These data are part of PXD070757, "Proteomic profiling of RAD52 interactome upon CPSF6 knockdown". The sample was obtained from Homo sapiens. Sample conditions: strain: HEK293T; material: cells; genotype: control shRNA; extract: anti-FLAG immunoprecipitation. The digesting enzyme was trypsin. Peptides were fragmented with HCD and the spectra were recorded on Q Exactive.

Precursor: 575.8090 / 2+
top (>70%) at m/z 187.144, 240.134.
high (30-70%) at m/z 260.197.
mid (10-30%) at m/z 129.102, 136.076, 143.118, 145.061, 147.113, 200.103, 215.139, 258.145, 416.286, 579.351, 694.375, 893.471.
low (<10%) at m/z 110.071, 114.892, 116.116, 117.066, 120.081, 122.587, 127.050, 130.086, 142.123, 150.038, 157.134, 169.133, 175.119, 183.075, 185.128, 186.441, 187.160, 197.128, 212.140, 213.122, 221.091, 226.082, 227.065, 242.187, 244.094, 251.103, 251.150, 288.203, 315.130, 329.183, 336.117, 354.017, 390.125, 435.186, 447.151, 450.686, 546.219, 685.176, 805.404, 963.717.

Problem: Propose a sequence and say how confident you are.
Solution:
* (carb)-TIAQDYGVLK, high, 90%

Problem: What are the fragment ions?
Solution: 117.066 a(1) | 129.102 y(1)-H2O | 130.086 y(1)-NH3 | 136.076 Imm-Y | 145.061 b(1) | 147.113 y(1) | 157.134 int. IA-CO | 185.128 int. IA | 200.103 int. AQ | 221.091 int. YG | 240.134 b(2)-H2O | 242.187 y(2)-H2O | 244.094 int. QD | 258.145 b(2) | 260.197 y(2) | 315.130 int. AQD | 329.183 b(3) | 336.117 int. DYG | 416.286 y(4) | 435.186 int. DYGV | 579.351 y(5) | 694.375 y(6) | 805.404 y(7)-NH3 | 893.471 y(8)

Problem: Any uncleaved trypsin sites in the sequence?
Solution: None were missed.